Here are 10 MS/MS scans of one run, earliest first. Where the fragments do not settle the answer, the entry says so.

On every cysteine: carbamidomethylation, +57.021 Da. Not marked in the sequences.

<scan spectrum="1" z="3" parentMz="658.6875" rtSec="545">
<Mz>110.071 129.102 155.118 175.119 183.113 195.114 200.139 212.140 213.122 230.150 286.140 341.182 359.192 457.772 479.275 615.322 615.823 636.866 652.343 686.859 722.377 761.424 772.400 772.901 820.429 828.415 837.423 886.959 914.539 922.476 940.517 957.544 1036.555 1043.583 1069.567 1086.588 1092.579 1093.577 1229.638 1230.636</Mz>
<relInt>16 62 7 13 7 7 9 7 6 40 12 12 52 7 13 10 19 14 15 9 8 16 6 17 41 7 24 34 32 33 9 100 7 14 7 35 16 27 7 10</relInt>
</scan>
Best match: KAVETAAAHGSKPNVYATR picked at isotope +3
Estimated probability: 90%
Elemental formula: C85H139N27O27
Matched intensity: 26%
Cleavages seen: 6 of 18
Species: Bos taurus
Peak labels:
175.119: y1+
820.429: y7+
1092.579: y10+
1229.638: y11+
615.322: y11++
772.400: y15++
200.139: b2+
828.415: y16-NH3++
183.113: b2-NH3+
110.071: imm H
615.823: y11++ isotope
772.901: y15++ isotope
1093.577: y10+ isotope
1230.636: y11+ isotope

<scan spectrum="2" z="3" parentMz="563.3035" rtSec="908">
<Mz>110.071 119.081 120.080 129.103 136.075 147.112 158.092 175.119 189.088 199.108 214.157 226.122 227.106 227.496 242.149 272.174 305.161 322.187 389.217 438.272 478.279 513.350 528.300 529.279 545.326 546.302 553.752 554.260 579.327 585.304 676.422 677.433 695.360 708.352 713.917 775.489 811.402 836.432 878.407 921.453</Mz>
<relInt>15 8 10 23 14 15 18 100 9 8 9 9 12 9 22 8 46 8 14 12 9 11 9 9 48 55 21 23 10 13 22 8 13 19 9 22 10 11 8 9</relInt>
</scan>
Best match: MEKGEHSIVYLKPR picked at isotope +1
Estimated probability: 85%
Next best: anything else 15%
Elemental formula: C75H123N21O21S
Matched intensity: 31%
Cleavages seen: 6 of 13
Species: Bos taurus
Peak labels:
175.119: y1+
272.174: y2+
513.350: y4+
676.422: y5+
775.489: y6+
713.917: y12++
158.092: y1-NH3+
110.071: imm H
136.075: imm Y

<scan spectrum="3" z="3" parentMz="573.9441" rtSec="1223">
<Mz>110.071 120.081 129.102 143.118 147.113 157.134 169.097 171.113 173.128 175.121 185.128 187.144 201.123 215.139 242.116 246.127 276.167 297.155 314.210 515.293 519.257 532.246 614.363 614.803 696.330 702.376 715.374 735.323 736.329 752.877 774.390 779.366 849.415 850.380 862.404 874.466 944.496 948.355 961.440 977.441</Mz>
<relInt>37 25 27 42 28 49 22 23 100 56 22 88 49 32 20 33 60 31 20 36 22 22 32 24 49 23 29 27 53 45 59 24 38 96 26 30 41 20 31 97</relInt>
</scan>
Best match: NPVHN[Deamidated]GHALLM[Oxidation]QDTR
Estimated probability: 25%
Next best: N[Deamidated]PVHNGHALLM[Oxidation]QDTR 15%; anything else 60%
Peak labels (first sequence):
175.121: y1+
276.167: y2+
519.257: y4+
779.366: y6+
715.374: y6-CH4SO+
696.330: y12-H2O++
110.071: imm H

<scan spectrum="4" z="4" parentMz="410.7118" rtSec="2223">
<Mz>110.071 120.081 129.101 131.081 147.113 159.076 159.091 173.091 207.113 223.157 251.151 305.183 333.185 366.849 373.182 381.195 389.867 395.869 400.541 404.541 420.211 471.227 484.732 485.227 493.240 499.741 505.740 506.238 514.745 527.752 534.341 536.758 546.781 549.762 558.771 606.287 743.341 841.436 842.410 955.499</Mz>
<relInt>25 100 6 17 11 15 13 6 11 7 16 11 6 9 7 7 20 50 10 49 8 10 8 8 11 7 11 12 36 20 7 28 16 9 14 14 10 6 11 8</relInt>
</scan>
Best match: FSAELHLVHWN[Deamidated]SAK
Estimated probability: 98%
Elemental formula: C76H110N20O21
Matched intensity: 38%
Cleavages seen: 8 of 13
Peak labels:
147.113: y1+
305.183: y3+
420.211: y4+
606.287: y5+
743.341: y6+
842.410: y7+
955.499: y8+
546.781: y9++
129.101: y1-H2O+
207.113: a2+
110.071: imm H
120.081: imm F
159.091: imm W

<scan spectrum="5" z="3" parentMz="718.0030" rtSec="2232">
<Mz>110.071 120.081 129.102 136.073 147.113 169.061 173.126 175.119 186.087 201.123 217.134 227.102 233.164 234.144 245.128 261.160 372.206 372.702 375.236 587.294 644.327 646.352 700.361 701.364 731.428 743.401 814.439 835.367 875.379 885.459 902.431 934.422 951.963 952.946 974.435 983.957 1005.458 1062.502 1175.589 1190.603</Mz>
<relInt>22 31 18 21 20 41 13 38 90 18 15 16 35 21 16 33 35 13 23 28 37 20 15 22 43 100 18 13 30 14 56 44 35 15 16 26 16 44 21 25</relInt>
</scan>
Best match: GQVGGEINVEM[Oxidation]DAAPGVDLSR plus a sodium ion in place of a proton (+21.982 Da), site not determined
Estimated probability: 40%
Next best: anything else 60%
Peak labels:
175.119: y1+
375.236: y3+
646.352: y6+
743.401: y7+
372.206: y7++
814.439: y8+
934.422: y18++
983.957: y19++
186.087: b2+
1005.458: b10+
245.128: y2-NH3+
902.431: y18-CH4SO++
951.963: y19-CH4SO++
169.061: b2-NH3+
173.126: int LS-CO
201.123: int LS

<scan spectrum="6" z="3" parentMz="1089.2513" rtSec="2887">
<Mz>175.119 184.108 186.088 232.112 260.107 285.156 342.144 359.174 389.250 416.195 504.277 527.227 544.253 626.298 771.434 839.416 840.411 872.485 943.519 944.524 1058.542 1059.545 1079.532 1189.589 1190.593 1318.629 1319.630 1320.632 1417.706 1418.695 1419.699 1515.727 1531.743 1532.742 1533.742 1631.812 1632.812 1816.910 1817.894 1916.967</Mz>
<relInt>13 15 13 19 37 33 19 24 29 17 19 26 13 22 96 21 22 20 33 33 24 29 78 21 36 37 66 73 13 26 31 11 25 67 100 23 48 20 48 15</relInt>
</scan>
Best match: none found

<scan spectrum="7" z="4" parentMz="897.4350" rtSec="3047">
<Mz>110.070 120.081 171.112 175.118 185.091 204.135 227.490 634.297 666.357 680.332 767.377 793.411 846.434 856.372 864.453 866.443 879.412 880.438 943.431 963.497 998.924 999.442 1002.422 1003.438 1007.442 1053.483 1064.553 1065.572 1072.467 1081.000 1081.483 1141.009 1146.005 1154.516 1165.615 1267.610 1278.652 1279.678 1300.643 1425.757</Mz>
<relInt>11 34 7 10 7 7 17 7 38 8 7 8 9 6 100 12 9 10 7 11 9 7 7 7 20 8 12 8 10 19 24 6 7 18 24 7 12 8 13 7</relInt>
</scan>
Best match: HDKEGLLSMANAGSNTN[Deamidated]GSQFFITTVPTPHLDGK picked at isotope +1
Estimated probability: 70%
Next best: HDKEGLLSMANAGSN[Deamidated]TNGSQFFITTVPTPHLDGK picked at isotope +1 15%; anything else 15%
Species: Bos taurus
Peak labels (first sequence):
204.135: y2+
666.357: y6+
864.453: y8+
1064.553: y10+
1165.615: y11+
1425.757: y13+
680.332: b6+
793.411: b7+
880.438: b8+
1267.610: b12+
634.297: b12++
943.431: b19++
1007.442: b20++
1081.000: b21++
1154.516: b22++
846.434: y8-H2O+
998.924: b20-NH3++
1072.467: b21-NH3++
1146.005: b22-NH3++
171.112: int GL
110.070: imm H
120.081: imm F

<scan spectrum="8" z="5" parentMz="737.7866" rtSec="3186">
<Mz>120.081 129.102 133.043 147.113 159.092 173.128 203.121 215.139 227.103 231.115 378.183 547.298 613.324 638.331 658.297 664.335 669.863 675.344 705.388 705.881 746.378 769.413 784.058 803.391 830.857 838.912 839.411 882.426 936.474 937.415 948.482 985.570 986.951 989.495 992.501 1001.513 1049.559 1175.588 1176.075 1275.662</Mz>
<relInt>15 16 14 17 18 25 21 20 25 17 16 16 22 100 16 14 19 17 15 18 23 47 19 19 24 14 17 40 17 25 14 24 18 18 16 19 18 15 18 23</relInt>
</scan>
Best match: KQSKPVTTPEEIAQVATISAN[Deamidated]GDKEIGNIISDAMK
Estimated probability: 75%
Next best: anything else 25%
Peak labels:
147.113: y1+
664.335: y6+
948.482: y9+
803.391: y15++
838.912: y16++
882.426: y17++
989.495: y19++
613.324: b11++
669.863: b12++
705.388: b13++
769.413: b14++
129.102: y1-H2O+
120.081: b2-H2O++
1175.588: b23-NH3++
839.411: y16++ isotope

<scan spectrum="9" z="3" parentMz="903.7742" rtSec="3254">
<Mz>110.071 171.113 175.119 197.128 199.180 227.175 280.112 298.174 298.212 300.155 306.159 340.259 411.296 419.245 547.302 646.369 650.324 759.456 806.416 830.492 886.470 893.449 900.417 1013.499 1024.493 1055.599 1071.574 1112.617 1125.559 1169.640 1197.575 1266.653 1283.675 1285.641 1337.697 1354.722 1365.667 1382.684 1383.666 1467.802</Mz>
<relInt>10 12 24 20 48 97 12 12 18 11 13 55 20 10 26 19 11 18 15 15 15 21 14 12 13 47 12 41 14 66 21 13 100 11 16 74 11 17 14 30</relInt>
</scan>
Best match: LTTPTYGDLN[Deamidated]HLVSATMSGVTTCLR
Estimated probability: 70%
Next best: anything else 30%
Peak labels:
175.119: y1+
650.324: y5+
806.416: y7+
893.449: y8+
1024.493: y9+
1125.559: y10+
1382.684: y13+
1197.575: y22++
1365.667: y13-NH3+
197.128: b2-H2O+
298.174: b3-H2O+
900.417: b17-NH3++
110.071: imm H

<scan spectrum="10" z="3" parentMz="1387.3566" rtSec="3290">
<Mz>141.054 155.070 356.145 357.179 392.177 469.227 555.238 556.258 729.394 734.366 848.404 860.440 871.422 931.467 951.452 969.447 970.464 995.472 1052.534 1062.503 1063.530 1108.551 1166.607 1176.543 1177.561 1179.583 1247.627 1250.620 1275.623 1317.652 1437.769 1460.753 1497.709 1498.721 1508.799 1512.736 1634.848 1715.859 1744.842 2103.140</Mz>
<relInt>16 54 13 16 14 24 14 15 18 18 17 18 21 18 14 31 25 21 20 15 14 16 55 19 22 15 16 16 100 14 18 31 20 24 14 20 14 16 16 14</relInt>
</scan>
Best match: LTNSYCLVAIGGSENFYSVFEGELAGTIPVVHASIAGCR picked at isotope +1
Estimated probability: 60%
Next best: anything else 40%
Peak labels:
392.177: y3+
734.366: y7+
871.422: y8+
1166.607: y11+
1437.769: y14+
1508.799: y15+
1512.736: y29++
951.452: b8+
1052.534: y10-NH3+

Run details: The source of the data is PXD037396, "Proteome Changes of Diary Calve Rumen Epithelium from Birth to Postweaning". The analysed material came from Bos taurus. Experimental condition: strain: Holstein; material: rumen epithelium. Proteolysis was carried out with trypsin. MS/MS on Q Exactive HF, fragmentation by HCD.